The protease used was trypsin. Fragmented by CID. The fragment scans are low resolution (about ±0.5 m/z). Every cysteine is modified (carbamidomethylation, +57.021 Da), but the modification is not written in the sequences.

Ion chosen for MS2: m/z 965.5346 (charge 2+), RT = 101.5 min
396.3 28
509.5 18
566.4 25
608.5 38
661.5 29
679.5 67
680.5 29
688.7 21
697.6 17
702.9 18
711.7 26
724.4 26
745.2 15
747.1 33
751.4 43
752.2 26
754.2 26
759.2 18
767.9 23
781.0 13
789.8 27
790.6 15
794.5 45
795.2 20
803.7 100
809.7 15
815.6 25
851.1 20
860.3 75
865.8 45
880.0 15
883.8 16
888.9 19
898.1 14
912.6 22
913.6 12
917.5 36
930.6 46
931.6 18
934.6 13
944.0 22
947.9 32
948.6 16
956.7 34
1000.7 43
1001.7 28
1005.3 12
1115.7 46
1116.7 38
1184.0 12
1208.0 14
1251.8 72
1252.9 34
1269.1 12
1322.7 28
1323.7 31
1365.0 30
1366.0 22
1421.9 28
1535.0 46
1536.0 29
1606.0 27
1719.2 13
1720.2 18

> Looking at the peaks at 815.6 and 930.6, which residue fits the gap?
Gap 115.0: aspartate (D), residue mass 115.0.

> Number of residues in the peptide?
Residues: 18.

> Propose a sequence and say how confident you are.
TVLDHLK[+8.0142]DGGYDVIAIGK[+8.0142]
Estimated confidence: 99%
Could also be: none

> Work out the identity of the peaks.
* 396.3 = y4
* 509.5 = y5
* 566.4 = b5
* 608.5 = y6
* 661.5 = b6-H2O
* 679.5 = b6
* 680.5 = b6 M+1
* 711.7 = b13²⁺
* 751.4 = y14²⁺
* 803.7 = b15²⁺
* 815.6 = b7
* 860.3 = b16²⁺
* 865.8 = y16²⁺
* 912.6 = b8-H2O
* 930.6 = b8
* 931.6 = b8 M+1
* 956.7 = p-H2O²⁺
* 1000.7 = y10
* 1001.7 = y10 M+1
* 1115.7 = y11
* 1116.7 = y11 M+1
* 1251.8 = y12
* 1252.9 = y12 M+1
* 1322.7 = b12
* 1365.0 = y13
* 1366.0 = y13 M+1
* 1421.9 = b13
* 1535.0 = b14
* 1536.0 = b14 M+1
* 1606.0 = b15

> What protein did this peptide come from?
Phosphopentomutase (deoB, A6QDC3), residues 223 to 240.